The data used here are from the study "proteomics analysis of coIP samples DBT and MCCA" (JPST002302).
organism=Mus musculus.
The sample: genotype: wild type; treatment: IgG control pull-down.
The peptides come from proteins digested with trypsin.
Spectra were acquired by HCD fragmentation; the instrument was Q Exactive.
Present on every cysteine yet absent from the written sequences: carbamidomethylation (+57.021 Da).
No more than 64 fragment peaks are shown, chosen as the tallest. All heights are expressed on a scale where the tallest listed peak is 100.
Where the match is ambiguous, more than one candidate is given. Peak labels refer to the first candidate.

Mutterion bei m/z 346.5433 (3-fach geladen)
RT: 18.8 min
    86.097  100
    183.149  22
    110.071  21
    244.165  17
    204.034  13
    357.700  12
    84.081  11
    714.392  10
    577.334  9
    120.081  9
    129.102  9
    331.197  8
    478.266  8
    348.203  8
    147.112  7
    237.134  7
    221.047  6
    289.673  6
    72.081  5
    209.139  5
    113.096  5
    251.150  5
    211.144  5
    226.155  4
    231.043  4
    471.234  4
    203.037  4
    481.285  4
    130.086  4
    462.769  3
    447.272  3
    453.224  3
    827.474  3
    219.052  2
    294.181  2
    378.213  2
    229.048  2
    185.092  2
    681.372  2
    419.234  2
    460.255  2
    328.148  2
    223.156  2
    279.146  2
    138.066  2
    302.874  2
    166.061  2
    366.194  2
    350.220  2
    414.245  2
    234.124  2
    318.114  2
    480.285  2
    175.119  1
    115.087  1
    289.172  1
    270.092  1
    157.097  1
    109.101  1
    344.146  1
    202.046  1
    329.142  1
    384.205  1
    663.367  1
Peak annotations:
* 72.08 = imm. V
* 84.08 = imm. K-NH3
* 86.10 = imm. L/I
* 110.07 = imm. H
* 120.08 = imm. F
* 129.10 = y1-H2O
* 130.09 = y1-NH3
* 147.11 = y1
* 157.10 = y3-H2O^2
* 183.15 = a2
* 185.09 = int(SP)
* 209.14 = int(HV-CO)
* 211.14 = b2
* 223.16 = int(LH-CO)
* 226.16 = y2-H2O
* 237.13 = int(HV)
* 244.17 = y2
* 251.15 = int(LH)
* 289.17 = y5^2
* 331.20 = y3
* 348.20 = int(PLH)
* 350.22 = int(LHV)
* 357.70 = y6^2
* 384.21 = int(HVF)
* 414.25 = y7^2
* 447.27 = int(PLHV)
* 460.26 = y4-H2O
* 462.77 = y8^2
* 471.23 = int(HVFS)
* 478.27 = y4
* 577.33 = y5
* 681.37 = int(PLHVFS)
* 714.39 = y6
* 827.47 = y7
Candidate: IPLHVFSPK, 99%
Modifications: none
Elemental formula: C51H80N12O11
Theoretical neutral mass: 1036.6070 Da
Mass error: +1.1 ppm
Backbone bonds with an ion: 8 of 8
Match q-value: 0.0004
Measured neutral mass: 1036.608 Da
Order taken from the database: none